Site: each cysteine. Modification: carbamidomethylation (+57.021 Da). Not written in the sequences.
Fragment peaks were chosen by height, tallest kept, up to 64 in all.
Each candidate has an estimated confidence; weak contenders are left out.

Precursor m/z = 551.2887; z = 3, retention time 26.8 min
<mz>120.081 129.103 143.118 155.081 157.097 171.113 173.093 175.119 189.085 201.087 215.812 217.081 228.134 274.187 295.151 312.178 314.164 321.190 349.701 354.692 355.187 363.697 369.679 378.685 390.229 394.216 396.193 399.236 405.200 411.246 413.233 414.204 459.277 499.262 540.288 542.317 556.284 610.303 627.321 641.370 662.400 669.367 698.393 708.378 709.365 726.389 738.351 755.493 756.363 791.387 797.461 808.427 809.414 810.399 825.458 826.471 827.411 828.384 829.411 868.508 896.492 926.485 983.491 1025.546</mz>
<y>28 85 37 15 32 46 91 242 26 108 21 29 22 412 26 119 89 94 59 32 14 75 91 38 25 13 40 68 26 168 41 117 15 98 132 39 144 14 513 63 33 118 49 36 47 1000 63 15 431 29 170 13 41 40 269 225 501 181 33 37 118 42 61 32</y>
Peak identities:
129.103	int(GV-CO)
143.118	int(GL-CO)
157.097	int(GV)
171.113	int(GL)
173.093	int(AE-CO)
175.119	y1
189.085	int(ES-CO)
201.087	int(AE)
217.081	int(ES)
228.134	int(GLG)
295.151	y2-NH3
312.178	y2
314.164	y5^2
354.692	b7-H2O^2
355.187	b7-NH3^2
363.697	b7^2
369.679	y6-H2O^2
378.685	y6^2
394.216	y3-NH3
405.200	y7-H2O^2
411.246	y3
413.233	b8^2
414.204	y7^2
499.262	b4
540.288	y4
556.284	b5
627.321	y5
641.370	a6
669.367	b6
698.393	a7
708.378	b7-H2O
709.365	b7-NH3
726.389	b7
738.351	y6-H2O
756.363	y6
797.461	a8
808.427	b8-NH3
825.458	b8
896.492	b9
983.491	y9
1025.546	b10
Sequence: QRVDGLGVAESEVHR
Certainty: almost certain
Modifications: none; Elemental formula: C68H114N24O24; Mass error: +0.3 ppm; Matched intensity: 71%; Source protein: Protein translocase subunit SecD (secD, Q0RNU3); Location: 78-92; Protein's organism: Frankia alni; Observed mass: 1650.844 Da; Stretches of unproven order: Q1-D4

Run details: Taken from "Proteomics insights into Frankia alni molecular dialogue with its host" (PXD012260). Sample: Frankia alni ACN14a. Recorded for this sample: strain: ACN14a. Protein digestion was performed with trypsin. The data come from Q Exactive.